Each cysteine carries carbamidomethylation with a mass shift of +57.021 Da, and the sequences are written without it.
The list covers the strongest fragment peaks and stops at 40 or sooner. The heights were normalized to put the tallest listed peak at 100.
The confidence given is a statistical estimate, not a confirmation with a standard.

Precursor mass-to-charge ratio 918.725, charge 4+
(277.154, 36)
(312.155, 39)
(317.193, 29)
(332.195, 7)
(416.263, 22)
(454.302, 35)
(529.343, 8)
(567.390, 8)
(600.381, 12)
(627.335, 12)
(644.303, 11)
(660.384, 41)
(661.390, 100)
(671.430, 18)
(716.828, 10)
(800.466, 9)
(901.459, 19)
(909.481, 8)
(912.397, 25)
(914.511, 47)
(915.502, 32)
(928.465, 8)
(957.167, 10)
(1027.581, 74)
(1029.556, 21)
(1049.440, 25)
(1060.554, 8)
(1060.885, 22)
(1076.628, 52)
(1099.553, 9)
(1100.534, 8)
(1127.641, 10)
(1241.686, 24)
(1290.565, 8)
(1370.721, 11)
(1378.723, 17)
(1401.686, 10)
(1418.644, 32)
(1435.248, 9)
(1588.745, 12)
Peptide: LYTNPDVIGVETAGALKN[+0.9840]IIAVGAGALHGMGYGDNAK
Confidence in the match: 45%
Also possible: LYTNPDVIGVETAGALKNIIAVGAGALHGMGYGDNAK at M+1 (prob. 20%); LYTN[+0.9840]PDVIGVETAGALKNIIAVGAGALHGMGYGDNAK (prob. 15%)
Observed mass: 3670.871 Da
Labelled peaks for the first candidate: 312.155 is int(PDV) | 277.154 is b2 | 1418.644 is y15 | 1049.440 is y10 | 912.397 is y9 | 1060.885 is y33³⁺ | 1378.723 is y29²⁺ | 1588.745 is y17 | 1127.641 is b22²⁺ | 957.167 is y30³⁺ | 1435.248 is y30²⁺ | 1290.565 is y13 | 332.195 is y3

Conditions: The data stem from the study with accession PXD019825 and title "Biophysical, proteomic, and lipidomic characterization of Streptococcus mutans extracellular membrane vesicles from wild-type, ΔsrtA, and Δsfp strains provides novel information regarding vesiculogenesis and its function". The sample originates from Streptococcus mutans serotype C. Sample conditions: material: cytoplasmic membrane; medium: Terleckyj defined medium; genotype: srtA deletion. The enzyme used for digestion was trypsin. Instrument used: Q Exactive HF.